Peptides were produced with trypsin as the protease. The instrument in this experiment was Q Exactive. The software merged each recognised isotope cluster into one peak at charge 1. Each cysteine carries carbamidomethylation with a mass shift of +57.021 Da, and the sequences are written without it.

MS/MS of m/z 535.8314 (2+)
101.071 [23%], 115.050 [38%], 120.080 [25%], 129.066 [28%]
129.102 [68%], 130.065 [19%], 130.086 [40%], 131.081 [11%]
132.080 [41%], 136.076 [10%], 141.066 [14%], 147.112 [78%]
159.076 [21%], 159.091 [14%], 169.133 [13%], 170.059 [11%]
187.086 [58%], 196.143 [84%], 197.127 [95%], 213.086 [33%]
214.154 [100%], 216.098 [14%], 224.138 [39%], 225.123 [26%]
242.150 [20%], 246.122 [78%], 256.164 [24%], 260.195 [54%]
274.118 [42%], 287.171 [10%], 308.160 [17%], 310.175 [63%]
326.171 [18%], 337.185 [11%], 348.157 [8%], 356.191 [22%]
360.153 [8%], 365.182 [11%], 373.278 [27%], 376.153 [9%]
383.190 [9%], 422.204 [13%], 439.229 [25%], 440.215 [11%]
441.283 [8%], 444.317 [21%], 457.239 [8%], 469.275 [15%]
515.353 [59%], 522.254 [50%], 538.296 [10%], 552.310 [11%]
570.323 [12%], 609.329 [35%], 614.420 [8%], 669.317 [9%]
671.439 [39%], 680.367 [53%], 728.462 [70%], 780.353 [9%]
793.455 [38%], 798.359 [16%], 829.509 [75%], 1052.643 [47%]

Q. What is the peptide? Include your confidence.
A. QLTGGVAALLK [99%]

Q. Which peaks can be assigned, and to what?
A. 101.071 is a1, 115.050 is internal GG, 129.102 is y1-H2O, 130.086 is y1-NH3, 131.081 is internal TG-CO, 141.066 is internal TG-H2O, 147.112 is y1, 159.076 is internal TG, 214.154 is a2, 216.098 is internal TGG, 224.138 is b2-H2O, 225.123 is b2-NH3, 242.150 is b2, 256.164 is internal AAL, 260.195 is y2, 326.171 is b3-NH3, 373.278 is y3, 383.190 is b4-NH3, 439.229 is b5-H2O, 440.215 is b5-NH3, 444.317 is y4, 457.239 is b5, 515.353 is y5, 538.296 is b6-H2O, 609.329 is b7-H2O, 614.420 is y6, 671.439 is y7, 680.367 is b8-H2O, 728.462 is y8, 793.455 is b9-H2O, 829.509 is y9

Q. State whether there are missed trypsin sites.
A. Zero missed sites.

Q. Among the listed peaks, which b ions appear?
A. b2 and b5.

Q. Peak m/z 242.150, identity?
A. At m/z 242.150 the ion is b2, which denotes the first 2 residues (QL), charge 1+.

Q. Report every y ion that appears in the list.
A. y1, y2, y3, y4, y5, y6, y7, y8 and y9.